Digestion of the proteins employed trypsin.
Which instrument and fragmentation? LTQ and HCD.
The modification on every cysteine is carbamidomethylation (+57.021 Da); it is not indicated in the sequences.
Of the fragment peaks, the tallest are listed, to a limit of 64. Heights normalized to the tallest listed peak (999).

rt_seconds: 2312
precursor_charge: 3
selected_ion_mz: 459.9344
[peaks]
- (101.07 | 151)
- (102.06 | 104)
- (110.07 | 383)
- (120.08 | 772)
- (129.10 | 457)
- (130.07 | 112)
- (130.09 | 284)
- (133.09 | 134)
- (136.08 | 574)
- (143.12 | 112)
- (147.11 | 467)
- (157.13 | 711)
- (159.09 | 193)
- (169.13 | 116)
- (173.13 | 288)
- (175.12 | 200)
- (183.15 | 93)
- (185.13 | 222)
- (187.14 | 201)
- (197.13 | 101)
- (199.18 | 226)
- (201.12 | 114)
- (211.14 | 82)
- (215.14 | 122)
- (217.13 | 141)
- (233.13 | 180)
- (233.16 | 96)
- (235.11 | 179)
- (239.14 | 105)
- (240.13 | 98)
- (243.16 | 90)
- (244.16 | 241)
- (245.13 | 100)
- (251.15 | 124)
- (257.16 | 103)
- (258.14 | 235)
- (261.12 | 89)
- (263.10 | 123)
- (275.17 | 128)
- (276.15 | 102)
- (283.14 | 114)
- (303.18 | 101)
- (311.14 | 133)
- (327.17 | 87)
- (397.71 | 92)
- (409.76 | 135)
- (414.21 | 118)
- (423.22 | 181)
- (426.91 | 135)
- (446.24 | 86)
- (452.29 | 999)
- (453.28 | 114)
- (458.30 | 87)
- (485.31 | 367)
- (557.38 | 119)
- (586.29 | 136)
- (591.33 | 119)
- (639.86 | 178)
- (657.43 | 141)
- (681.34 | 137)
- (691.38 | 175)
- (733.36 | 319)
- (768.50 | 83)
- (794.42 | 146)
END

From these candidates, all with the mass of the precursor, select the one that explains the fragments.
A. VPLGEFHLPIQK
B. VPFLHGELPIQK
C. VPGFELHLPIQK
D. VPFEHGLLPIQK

Candidate D. b and y ions matched: 7 for A, 7 for B, 7 for C and 9 for D.

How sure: secure
Fragment ions:
| m/z | ion |
|---|---|
| 101.07 | immonium Q |
| 102.06 | immonium E |
| 110.07 | immonium H |
| 120.08 | immonium F |
| 129.10 | y1-18 |
| 130.09 | y1-17 |
| 147.11 | y1 |
| 169.13 | a2 |
| 197.13 | b2 |
| 243.16 | y4^2 |
| 257.16 | y2-18 |
| 258.14 | y2-17 |
| 275.17 | y2 |
| 426.91 | y11^3 |
| 452.29 | internal LPIQ |
| 453.28 | y8^2 |
| 485.31 | y4 |
| 591.33 | y10^2 |
| 639.86 | y11^2 |
| 681.34 | internal PFEHGL |
| 768.50 | y7 |